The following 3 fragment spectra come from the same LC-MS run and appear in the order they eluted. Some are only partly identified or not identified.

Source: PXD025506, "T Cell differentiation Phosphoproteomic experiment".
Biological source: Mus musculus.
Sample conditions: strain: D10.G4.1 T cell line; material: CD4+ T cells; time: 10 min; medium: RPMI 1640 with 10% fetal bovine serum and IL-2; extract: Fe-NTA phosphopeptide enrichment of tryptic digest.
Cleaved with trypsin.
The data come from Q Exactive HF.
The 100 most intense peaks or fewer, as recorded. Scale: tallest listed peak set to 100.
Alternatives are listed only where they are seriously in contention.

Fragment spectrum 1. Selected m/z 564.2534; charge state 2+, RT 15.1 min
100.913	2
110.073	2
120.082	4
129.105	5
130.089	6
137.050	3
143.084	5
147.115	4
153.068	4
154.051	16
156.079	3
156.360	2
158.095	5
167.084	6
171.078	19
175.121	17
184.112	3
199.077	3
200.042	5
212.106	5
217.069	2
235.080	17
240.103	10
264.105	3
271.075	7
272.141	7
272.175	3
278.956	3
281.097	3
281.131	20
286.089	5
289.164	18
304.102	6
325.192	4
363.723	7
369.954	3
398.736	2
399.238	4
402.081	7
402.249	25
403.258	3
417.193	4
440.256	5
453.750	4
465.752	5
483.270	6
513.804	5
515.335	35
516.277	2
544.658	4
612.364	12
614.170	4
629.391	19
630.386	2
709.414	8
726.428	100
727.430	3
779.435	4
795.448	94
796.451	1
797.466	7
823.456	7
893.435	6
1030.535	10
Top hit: SM[Oxidation]S[Phospho]PNLLNR
How sure: 0.99
PTMs: oxidation on M2 and phosphorylation on S3; Error: +7.1 ppm; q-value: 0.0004; Protein's organism: Mus musculus
Identified fragments:
y(1)-NH3	158.10
b(2)-CH4SO	171.08
y(1)	175.12
int. PN-CO	184.11
int. PN	212.11
b(2)-H2O	217.07
b(2)	235.08
y(2)-NH3	272.14
y(2)	289.16
b(3)-H3PO4	304.10
int. PNL	325.19
y(6)^2+	363.72
b(3)	402.08
y(3)	402.25
y(4)	515.34
y(5)-NH3	612.36
y(5)	629.39
y(6)-NH3	709.41
y(6)	726.43
y(6) isotope	727.43
y(7)-H3PO4	795.45
y(7)-H3PO4 isotope	796.45
y(7)	893.44

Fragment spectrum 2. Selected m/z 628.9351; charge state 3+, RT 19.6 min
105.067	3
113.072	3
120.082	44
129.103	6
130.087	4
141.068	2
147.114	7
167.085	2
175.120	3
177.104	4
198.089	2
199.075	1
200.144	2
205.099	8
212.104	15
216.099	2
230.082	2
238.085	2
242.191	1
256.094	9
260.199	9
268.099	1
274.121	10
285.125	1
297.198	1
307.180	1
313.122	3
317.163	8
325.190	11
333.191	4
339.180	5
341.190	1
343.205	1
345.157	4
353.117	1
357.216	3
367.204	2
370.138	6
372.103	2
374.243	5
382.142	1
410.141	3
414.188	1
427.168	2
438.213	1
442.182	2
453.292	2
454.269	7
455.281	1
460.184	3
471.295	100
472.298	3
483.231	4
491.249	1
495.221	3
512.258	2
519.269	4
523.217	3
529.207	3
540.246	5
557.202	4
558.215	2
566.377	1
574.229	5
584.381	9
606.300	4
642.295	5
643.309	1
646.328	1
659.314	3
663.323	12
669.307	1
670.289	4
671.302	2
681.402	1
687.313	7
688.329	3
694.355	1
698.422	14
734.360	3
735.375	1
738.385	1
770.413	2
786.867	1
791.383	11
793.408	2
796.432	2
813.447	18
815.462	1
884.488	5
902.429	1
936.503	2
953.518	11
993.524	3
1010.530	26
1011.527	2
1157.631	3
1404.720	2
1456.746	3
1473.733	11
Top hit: SQS[Phospho]LRS[Phospho]FQGAGSWASR
How sure: 0.80
Runners-up: S[Phospho]QSLRS[Phospho]FQGAGSWASR [0.20]
Too few site-determining ions to place the modification firmly.
Protein's organism: Mus musculus
Identified fragments, taking the likeliest candidate:
imm(F)	120.08
y(1)	175.12
b(2)-H2O	198.09
b(2)-NH3	199.08
b(2)	216.10
b(3)-H3PO4	285.13
y(3)	333.19
b(6)^2+	410.14
y(4)	519.27
y(5)	606.30
y(12)-H3PO4^2+	646.33
y(6)	663.32
y(7)	734.36
y(8)	791.38
y(13)-H3PO4	1404.72

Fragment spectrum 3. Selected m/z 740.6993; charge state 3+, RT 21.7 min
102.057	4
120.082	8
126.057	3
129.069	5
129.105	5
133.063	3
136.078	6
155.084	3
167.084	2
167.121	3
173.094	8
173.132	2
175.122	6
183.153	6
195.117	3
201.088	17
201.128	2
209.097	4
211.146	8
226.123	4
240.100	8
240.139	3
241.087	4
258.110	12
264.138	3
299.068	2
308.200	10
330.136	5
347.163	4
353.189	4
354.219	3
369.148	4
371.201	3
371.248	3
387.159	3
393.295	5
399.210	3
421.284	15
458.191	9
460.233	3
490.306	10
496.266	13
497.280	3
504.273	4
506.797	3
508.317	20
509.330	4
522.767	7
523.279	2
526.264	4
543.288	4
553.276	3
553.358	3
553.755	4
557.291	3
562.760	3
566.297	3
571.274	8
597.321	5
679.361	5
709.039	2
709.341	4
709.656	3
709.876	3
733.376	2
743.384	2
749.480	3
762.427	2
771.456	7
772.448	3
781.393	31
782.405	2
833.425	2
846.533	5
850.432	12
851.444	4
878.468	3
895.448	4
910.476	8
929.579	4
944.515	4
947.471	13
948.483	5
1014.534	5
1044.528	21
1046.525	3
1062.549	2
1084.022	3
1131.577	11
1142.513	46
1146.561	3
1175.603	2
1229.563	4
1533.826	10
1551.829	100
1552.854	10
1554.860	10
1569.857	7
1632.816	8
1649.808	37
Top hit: AEEQLPPLLSPPS[Phospho]PSTPHSR
How sure: 0.98
PTMs: phosphorylation on S13; Error: +6.2 ppm
Identified fragments:
imm(E)	102.06
a(2)	173.09
y(1)	175.12
b(2)	201.09
int. LP	211.15
int. EQ-H2O	240.10
int. EQ	258.11
int. LPP	308.20
b(3)	330.14
y(3)	399.21
int. LPPL	421.28
b(4)	458.19
y(4)	496.27
int. PPLLS	508.32
y(10)-H3PO4^2+	522.77
b(5)-H2O	553.28
y(10)-H2O^2+	562.76
b(5)	571.27
y(5)	597.32
y(13)-H3PO4^2+	679.36
y(7)	781.39
y(8)-H3PO4	850.43
b(8)	878.47
y(9)-H3PO4	947.47
y(10)-H3PO4	1044.53
y(11)-H3PO4	1131.58
y(10)	1142.51
y(11)	1229.56
y(15)-H3PO4	1551.83
y(15)-NH3	1632.82
y(15)	1649.81